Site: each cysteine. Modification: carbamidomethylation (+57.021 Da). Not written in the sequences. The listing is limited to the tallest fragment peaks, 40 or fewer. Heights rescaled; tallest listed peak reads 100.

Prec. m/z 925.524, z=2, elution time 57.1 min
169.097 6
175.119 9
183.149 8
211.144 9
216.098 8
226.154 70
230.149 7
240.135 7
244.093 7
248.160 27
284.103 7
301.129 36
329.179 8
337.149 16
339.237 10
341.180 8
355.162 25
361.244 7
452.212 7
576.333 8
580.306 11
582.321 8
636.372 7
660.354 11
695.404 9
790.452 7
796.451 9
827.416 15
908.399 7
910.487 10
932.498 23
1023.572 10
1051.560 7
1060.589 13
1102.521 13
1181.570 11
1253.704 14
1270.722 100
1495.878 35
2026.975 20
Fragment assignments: 248.160 -> y(2), 361.244 -> y(3), 576.333 -> y(5), 932.498 -> y(8), 1060.589 -> y(9), 1270.722 -> y(11), 1495.878 -> y(13), 240.135 -> b(2), 355.162 -> b(3), 452.212 -> b(4), 580.306 -> b(5), 790.452 -> b(7), 230.149 -> y(2)-H2O, 1253.704 -> y(11)-NH3, 337.149 -> b(3)-H2O, 183.149 -> int PL-CO, 211.144 -> int PL, 216.098 -> int TN, 226.154 -> int PK, 244.093 -> int NE, 329.179 -> int ITN, 339.237 -> int KPL, 341.180 -> int KDP, 582.321 -> int PLKNE, 695.404 -> int PLKNEI
Likeliest peptide: [Gln->pyro-Glu]-QKDPKPLKNEITNLTK
Reliability: 0.99
Elemental formula: C82H140N22O26; Monoisotopic mass: 1849.0309 Da; Matched intensity: 71%; Bond coverage: 9 of 15; Measured neutral mass: 1849.033 Da

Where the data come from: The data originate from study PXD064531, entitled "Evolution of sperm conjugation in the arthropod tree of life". Recorded for this sample: organism: Cuerna striata; material: spermatostyles (pooled from several males); extract: SDS-PAGE gel slice, in-gel tryptic digest; fraction: gel slice 2. Enzyme: trypsin. The instrument was Orbitrap Fusion Lumos.